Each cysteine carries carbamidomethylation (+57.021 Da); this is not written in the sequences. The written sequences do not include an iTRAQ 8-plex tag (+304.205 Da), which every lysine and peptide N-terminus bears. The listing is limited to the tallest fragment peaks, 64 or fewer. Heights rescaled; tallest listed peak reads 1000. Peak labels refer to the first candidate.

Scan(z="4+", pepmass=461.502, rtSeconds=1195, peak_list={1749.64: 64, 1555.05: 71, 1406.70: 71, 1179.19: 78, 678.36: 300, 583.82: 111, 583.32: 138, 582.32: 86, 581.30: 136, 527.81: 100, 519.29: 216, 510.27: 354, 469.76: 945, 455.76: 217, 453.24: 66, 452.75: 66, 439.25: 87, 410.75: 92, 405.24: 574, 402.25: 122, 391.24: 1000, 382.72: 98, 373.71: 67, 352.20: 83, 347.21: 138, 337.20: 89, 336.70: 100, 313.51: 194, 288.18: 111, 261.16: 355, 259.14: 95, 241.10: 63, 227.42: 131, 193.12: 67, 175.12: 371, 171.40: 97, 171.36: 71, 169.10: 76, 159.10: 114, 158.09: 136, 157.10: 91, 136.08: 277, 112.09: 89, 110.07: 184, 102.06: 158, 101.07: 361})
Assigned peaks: 175.12 -> y1 +R, 347.21 -> y3 +AT, 510.27 -> y4 +Y, 581.30 -> y5 +A, 678.36 -> y6 +P, 453.24 -> y8²⁺ +VQ, 288.18 -> b2²⁺ +RN, 336.70 -> b3²⁺ +P, 405.24 -> b4²⁺ +H, 469.76 -> b5²⁺ +E, 313.51 -> b5³⁺, 519.29 -> b6²⁺ +V, 583.32 -> b7²⁺ +Q, 158.09 -> y1-NH3, 259.14 -> y2-NH3, 169.10 -> internal PA, 101.07 -> imm(Q), 102.06 -> imm(E), 110.07 -> imm(H), 112.09 -> imm(R-NH3), 136.08 -> imm(Y)
Peptide call: RNPHEVQPAYATR - 99%
Molecular formula: C73[13C]7H127N26[15N]O23 | Explained intensity: 59% | Bond coverage: 10 of 12 | Residues the ladder does not order: R1-N2, A11-T12

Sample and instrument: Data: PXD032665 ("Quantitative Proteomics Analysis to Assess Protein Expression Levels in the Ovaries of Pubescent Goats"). The sample originates from Capra hircus. Sample conditions: strain: Anhui white goat; material: ovary; itraq mix: prepubertal and pubertal ovaries. enzyme=trypsin. Tandem mass spectra were obtained on Q Exactive HF.